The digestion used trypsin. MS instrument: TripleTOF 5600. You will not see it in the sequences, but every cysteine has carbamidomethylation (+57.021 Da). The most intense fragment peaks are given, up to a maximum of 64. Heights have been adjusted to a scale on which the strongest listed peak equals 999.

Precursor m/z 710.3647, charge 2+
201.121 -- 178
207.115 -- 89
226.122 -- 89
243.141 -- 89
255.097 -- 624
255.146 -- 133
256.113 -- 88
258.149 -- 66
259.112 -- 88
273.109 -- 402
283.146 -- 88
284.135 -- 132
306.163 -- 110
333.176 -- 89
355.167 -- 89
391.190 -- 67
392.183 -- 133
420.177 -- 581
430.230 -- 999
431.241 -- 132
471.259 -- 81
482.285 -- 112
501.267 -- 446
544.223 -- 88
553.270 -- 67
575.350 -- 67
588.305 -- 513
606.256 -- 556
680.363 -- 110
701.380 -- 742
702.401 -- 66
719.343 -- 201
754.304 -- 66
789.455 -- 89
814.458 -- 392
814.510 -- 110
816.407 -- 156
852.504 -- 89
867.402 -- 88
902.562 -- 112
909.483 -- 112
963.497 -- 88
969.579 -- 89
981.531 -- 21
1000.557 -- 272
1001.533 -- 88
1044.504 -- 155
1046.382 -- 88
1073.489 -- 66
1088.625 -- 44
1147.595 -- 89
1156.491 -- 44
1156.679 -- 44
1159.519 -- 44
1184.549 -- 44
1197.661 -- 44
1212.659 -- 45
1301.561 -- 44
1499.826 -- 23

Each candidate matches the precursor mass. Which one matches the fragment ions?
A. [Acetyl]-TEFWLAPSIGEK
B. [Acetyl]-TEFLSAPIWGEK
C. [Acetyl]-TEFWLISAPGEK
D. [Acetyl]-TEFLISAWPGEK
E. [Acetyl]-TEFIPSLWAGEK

C. Per candidate, the matched b and y ions number 9 for A, 5 for B, 12 for C, 6 for D and 5 for E.

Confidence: 99%
Annotation:
  255.097 b2-H2O
  258.149 y2-H2O
  273.109 b2
  333.176 y3
  392.183 a3
  420.177 b3
  430.230 y4
  501.267 y5
  588.305 y6
  606.256 b4
  701.380 y7
  719.343 b5
  814.458 y8
  1000.557 y9
  1147.595 y10